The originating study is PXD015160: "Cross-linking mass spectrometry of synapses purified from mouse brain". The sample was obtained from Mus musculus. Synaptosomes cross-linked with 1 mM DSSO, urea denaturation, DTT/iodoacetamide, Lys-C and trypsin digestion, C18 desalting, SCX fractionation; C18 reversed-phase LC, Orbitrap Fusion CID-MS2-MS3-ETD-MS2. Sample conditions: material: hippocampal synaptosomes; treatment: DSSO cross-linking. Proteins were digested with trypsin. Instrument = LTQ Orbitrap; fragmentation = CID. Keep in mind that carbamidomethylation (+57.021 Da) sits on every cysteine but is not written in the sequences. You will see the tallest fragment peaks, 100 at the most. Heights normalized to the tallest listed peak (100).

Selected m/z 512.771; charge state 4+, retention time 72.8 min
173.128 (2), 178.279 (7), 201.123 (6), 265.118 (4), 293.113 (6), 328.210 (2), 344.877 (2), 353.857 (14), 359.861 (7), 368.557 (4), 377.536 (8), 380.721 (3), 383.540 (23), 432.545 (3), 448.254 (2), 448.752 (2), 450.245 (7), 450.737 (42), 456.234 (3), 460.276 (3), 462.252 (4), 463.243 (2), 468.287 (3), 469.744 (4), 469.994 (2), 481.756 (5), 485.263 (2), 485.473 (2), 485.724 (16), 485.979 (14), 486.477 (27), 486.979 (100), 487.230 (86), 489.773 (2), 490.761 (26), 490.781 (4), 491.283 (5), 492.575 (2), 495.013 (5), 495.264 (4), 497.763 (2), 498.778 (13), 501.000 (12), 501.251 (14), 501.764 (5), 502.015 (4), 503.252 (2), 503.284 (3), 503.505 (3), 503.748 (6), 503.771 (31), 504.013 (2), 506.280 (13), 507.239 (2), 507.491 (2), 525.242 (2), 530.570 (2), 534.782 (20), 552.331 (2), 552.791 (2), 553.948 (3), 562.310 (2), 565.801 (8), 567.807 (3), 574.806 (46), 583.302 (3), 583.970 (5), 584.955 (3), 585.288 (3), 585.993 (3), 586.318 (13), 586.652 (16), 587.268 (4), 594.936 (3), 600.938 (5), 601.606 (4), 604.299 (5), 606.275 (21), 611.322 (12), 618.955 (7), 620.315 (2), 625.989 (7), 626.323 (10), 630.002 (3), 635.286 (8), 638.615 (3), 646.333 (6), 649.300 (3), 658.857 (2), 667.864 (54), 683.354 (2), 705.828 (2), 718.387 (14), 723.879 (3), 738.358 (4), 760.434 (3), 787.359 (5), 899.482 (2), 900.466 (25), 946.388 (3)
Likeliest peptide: no peptide assigned